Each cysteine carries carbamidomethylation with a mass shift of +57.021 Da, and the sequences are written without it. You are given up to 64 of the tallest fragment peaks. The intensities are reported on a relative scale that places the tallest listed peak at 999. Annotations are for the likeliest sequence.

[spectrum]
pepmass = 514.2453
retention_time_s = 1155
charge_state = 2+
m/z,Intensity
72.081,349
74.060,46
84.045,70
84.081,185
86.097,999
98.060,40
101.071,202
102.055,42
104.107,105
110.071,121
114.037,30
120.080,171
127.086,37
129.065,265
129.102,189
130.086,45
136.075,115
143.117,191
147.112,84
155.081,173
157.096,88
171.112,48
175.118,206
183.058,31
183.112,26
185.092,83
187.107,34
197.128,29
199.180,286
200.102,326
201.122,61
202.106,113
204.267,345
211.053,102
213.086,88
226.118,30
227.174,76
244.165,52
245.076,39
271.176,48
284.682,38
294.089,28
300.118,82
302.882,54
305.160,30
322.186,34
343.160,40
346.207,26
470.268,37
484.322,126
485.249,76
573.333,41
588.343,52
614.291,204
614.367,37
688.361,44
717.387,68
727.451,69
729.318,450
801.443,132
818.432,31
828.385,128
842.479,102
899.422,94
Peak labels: 72.081 imm(V), 84.045 imm(E-18), 101.071 a(2), 102.055 imm(E), 120.080 imm(F), 129.065 b(2), 136.075 imm(Y), 175.118 y(1), 200.102 b(3), 305.160 y(2)-17, 322.186 y(2), 485.249 y(3), 614.291 y(4), 729.318 y(5), 828.385 y(6), 899.422 y(7)
Leading candidate: GAAVDEYFR
Estimated probability: 99%
Mods: none
Chemical formula: C46H66N12O15
From protein: Histone-arginine methyltransferase CARM1 (Carm1, Q9WVG6)
Looks chimeric with: IILDNLQAK/2 at m/z 514.31, with 147.112 y(1), 227.174 b(2), 346.207 y(3), 573.333 y(5), 688.361 y(6), 801.443 y(7)

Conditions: This one is from Mus musculus. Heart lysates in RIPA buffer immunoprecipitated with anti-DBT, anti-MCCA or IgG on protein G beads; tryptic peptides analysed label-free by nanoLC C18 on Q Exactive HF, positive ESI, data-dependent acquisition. Recorded for this sample: treatment: anti-DBT antibody pull-down. Digested with trypsin. Tandem mass spectra were obtained by HCD.